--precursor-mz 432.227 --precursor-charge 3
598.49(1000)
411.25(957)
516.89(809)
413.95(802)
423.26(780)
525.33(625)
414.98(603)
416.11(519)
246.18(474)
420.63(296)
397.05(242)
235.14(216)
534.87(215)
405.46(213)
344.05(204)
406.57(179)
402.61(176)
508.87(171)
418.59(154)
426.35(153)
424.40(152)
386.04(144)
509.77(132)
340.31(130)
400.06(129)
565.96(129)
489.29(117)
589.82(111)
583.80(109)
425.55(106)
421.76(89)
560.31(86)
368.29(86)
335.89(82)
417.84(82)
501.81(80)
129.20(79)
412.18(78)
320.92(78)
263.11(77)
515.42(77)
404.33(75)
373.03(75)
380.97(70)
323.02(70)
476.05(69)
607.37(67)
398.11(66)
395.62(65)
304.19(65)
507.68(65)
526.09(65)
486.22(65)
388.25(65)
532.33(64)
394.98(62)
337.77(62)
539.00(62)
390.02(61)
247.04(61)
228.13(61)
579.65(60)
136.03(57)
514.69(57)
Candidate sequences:
1. VYKTDQAQDVK (confident)
Modified residues: none
Molecular formula: C56H91N15O20
Calculated monoisotopic mass: 1293.6565 Da
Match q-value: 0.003
Protein match: Signal recognition particle 9 kDa protein (SRP9, P49458)
Species: Homo sapiens
Specificity: one end was not made by the enzyme
Peaks accounted for: 136.03 -> imm. Y, 235.14 -> a2, 246.18 -> y2, 263.11 -> b2, 304.19 -> b5(2+), 368.29 -> b6(2+), 402.61 -> y7(2+), 426.35 -> p-H2O(3+), 489.29 -> y4, 516.89 -> y9(2+), 525.33 -> b9(2+), 560.31 -> y5, 565.96 -> b10-H2O(2+), 598.49 -> y10(2+), 607.37 -> b5

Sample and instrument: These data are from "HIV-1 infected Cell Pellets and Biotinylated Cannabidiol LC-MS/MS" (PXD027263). Species of origin: Homo sapiens. Cell lysates incubated with biotinylated CBD or D-biotin, streptavidin-Sepharose pull-down, TNE50/TNE300 washes; on-bead reduction, alkylation, trypsin digest, ZipTip; nanoLC C18 60 min gradient, Orbitrap Fusion DDA with CID. Experimental condition: strain: U1 (HIV-1 infected promonocytic cell line); material: cell lysate, monocytes; treatment: biotinylated cannabidiol bait; extract: streptavidin pull-down, low salt wash (TNE50 + 0.1% NP40). Protease: trypsin. Setup: Orbitrap Fusion, CID. The fragment scans are low resolution (about ±0.5 m/z).